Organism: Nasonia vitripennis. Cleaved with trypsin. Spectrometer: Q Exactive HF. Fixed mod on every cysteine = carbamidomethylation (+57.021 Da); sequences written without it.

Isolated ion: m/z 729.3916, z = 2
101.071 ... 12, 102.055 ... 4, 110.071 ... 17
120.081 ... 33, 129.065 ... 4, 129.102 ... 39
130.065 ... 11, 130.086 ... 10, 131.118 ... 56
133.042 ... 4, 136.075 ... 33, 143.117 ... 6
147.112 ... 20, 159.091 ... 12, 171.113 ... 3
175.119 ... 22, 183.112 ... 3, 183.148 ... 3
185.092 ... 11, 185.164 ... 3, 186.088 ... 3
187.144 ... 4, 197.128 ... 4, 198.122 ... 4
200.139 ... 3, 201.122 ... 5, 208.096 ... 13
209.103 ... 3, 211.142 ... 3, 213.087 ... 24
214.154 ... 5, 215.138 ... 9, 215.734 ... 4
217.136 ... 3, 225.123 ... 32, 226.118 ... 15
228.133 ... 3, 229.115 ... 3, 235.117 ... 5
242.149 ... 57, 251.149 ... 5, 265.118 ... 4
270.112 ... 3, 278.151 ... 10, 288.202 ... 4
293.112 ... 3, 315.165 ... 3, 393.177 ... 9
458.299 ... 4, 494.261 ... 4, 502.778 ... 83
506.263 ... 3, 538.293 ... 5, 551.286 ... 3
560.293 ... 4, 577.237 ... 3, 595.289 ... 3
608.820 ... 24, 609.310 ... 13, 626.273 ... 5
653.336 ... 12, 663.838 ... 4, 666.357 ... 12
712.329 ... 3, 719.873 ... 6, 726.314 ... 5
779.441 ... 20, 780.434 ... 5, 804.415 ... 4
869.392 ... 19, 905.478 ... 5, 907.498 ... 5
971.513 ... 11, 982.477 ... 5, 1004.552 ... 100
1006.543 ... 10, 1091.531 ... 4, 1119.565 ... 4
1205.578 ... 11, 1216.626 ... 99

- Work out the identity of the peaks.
  175.119 -> y1+ | 288.202 -> y2+ | 538.293 -> y4+ | 666.357 -> y5+ | 779.441 -> y6+ | 907.498 -> y7+ | 1004.552 -> y8+ | 502.778 -> y8++ | 1119.565 -> y9+ | 560.293 -> y9++ | 1216.626 -> y10+ | 608.820 -> y10++ | 242.149 -> b2+ | 551.286 -> b5+ | 494.261 -> y8-NH3++ | 663.838 -> y11-H2O++ | 225.123 -> b2-NH3+ | 214.154 -> a2+ | 185.092 -> internal PD-CO | 198.122 -> internal QP-CO | 213.087 -> internal PD | 226.118 -> internal QP | 101.071 -> imm Q | 136.075 -> imm Y

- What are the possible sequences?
  LQPDPQLQSYLR
Match confidence: 0.99

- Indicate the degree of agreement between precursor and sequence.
  That is an error of +0.8 ppm, since the calculated m/z is 729.3910.

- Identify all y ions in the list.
  y1, y2, y4, y5, y6, y7, y8, y9 and y10.

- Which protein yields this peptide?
  EDR1/CTR1/ARMC3-like peptidase-like domain-containing protein (A0A7M7H3Y7), residues 704 to 715; it is shared, with other genes numbering 6.